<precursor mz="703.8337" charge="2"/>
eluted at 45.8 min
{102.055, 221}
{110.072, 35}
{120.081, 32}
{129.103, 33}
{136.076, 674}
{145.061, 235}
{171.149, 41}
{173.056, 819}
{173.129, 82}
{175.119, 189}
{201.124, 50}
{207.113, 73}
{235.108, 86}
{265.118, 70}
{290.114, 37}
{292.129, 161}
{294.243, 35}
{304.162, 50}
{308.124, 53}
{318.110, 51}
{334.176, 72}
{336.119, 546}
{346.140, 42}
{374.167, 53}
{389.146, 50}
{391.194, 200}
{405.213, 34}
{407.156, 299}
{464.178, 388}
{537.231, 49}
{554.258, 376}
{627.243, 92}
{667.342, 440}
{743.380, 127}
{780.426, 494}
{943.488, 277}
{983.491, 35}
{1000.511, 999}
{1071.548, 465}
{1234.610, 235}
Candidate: (carb)-EYAGYLLYSER
Probability correct: 0.90
PTMs: carbamylation on the N-terminus; Mass error: +1.0 ppm; Protein match: Prolow-density lipoprotein receptor-related protein 1 (Lrp1, Q91ZX7); Location: 2197-2207; Neutral mass: 1405.653 Da; Order not fixed by the main ion series: none
Matched peaks: 175.119: y1, 304.162: y2, 391.194: y3, 554.258: y4, 667.342: y5, 334.176: y5²⁺, 780.426: y6, 943.488: y7, 1000.511: y8, 1071.548: y9, 1234.610: y10, 173.056: b1, 336.119: b2, 407.156: b3, 464.178: b4, 627.243: b5, 374.167: y3-NH3, 537.231: y4-NH3, 983.491: y8-NH3, 318.110: b2-H2O, 389.146: b3-H2O, 145.061: a1, 308.124: a2, 207.113: int(YA-CO), 235.108: int(YA), 292.129: int(YAG), 405.213: int(AGYL), 102.055: immonium E, 136.076: immonium Y

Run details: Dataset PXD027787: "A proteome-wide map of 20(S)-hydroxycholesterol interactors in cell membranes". The sample was taken from Mus musculus. Conditions of this sample: strain: NIH3T3; material: cell lysate; extract: biotinylated 20(S)-hydroxycholesterol probe pulldown. Digestion of the proteins employed trypsin. Peptide fragmentation: HCD.